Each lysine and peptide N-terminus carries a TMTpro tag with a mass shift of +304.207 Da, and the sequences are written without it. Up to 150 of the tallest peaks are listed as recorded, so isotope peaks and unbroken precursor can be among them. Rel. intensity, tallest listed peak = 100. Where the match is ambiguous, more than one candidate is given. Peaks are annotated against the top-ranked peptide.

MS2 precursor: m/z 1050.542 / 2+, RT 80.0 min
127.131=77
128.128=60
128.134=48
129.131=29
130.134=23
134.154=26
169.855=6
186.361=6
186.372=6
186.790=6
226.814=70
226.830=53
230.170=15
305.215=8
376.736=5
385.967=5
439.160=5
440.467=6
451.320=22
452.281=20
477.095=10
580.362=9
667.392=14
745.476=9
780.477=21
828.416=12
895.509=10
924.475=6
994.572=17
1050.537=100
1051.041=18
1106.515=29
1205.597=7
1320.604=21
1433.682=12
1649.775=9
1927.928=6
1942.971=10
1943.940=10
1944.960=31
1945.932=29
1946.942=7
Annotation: {"451.32": "y1 +K", "580.36": "y2 +E", "667.39": "y3 +S", "780.48": "y4 +L", "895.51": "y5 +D", "994.57": "y6 +V", "452.28": "b1 +F", "828.42": "b4 +TGW(+31.99)", "1106.52": "b6 +YD", "1205.60": "b7 +V", "1320.60": "b8 +D", "1433.68": "b9 +L", "1649.78": "b11 +SE", "1050.54": "parent^2", "439.16": "internal GW(+31.99)Y", "305.22": "intact tag", "127.13": "reporter", "128.13": "reporter", "128.13": "reporter", "129.13": "reporter", "130.13": "reporter", "134.15": "reporter", "1051.04": "parent^2 isotope"}
Call: FTGW(+31.99)YDVDLSEK
Est. probability: 85%
Not ruled out: other (15%)
Modified residues: dioxidation on W4
Calculated monoisotopic mass: 2099.0708 Da
Share of listed intensity explained: 67%
Cleavages seen: 8 of 11
Observed mass: 2099.069 Da

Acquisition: The sample was digested using trypsin. Instrument | Orbitrap Fusion Lumos.